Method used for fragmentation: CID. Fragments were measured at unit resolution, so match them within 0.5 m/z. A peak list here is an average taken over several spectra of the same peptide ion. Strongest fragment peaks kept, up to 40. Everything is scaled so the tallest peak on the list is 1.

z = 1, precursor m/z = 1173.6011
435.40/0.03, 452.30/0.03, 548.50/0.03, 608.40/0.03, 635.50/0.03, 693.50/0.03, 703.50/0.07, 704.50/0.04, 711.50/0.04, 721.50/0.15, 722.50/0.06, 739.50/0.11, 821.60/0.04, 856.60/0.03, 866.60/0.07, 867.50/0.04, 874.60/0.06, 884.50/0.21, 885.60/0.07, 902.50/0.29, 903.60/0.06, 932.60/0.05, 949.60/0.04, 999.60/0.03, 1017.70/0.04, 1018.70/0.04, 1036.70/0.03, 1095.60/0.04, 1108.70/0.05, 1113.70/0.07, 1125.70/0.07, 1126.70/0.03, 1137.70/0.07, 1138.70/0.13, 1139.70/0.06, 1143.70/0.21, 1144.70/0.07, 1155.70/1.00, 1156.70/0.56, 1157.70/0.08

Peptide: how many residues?
The peptide is 10 residues long.

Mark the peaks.
ion	m/z
b6-H2O	608.40
b7-H2O	721.50
b7	739.50
b8-H2O	884.50
b8-H2O iso1	885.60
b8	902.50
b8 iso1	903.60
y8	949.60
p-H2O	1155.70

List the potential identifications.
HSQVSSIYPR
Match confidence: secure

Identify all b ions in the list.
b7 and b8.